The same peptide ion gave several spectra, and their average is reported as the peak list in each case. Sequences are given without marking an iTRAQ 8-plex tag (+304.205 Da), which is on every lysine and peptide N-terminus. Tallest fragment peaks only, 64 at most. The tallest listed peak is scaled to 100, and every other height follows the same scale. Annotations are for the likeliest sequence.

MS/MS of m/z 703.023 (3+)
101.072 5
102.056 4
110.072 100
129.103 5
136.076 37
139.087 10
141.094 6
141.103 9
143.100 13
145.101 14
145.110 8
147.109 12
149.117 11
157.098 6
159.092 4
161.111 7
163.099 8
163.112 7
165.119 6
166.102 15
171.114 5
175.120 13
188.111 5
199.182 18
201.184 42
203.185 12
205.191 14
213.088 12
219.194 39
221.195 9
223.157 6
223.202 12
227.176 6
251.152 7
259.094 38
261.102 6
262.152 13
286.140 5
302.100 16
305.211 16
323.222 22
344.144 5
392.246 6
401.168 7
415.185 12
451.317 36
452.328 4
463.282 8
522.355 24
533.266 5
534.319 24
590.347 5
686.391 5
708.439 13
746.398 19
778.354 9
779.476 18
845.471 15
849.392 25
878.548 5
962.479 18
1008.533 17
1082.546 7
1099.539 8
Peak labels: 175.12 y1; 262.15 y2; 533.27 y5; 778.35 y7; 849.39 y8; 962.48 y9; 1099.54 y10; 392.25 b1; 463.28 b2; 534.32 b3; 746.40 b5; 845.47 b6; 1008.53 b7; 102.06 immonium E; 110.07 immonium H; 136.08 immonium Y; 305.21 tag ion
Peptide matches:
1. SAAPDVYHLANMAAESR | firm
Theoretical neutral mass: 2106.0471 Da | Cleavages seen: 12 of 16 | Protein: Isoaspartyl dipeptidase (iadA, P39377) | Organism: Escherichia coli | Residues whose order the peaks leave open: P4-D5, N11-M12, A13-E15

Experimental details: Source organism: Escherichia coli. The spectra were recorded with HCD fragmentation.